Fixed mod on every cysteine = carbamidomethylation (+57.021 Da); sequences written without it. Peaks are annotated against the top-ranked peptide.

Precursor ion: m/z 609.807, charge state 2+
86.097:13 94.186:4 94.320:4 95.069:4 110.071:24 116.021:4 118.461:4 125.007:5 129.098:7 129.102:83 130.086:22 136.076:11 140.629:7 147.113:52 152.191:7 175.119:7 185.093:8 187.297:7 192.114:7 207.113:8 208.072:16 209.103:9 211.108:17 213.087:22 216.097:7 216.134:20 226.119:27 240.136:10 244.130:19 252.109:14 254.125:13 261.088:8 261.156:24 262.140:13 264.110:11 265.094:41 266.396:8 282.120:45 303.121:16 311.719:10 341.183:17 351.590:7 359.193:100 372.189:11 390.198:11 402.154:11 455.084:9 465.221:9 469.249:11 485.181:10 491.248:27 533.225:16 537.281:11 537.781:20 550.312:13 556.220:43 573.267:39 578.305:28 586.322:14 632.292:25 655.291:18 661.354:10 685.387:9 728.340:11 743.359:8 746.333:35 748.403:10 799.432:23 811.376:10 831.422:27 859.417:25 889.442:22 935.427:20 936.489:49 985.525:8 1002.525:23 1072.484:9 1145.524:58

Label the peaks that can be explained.
y1+	147.113
y2+	261.156
y3+	390.198
y4+	491.248
y6+	661.354
y8++	469.249
b9+	1072.484
y1-H2O+	129.102
y1-NH3+	130.086
y2-NH3+	244.130
y3-H2O+	372.189
imm. L/I	86.097
imm. Y	136.076

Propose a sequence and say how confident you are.
* (+42.01)-E(-18.01)QYILGTENK [99%]

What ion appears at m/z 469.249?
The peak at m/z 469.249 is the ion y8++, which here means the last 8 residues (YILGTENK), charge 2+.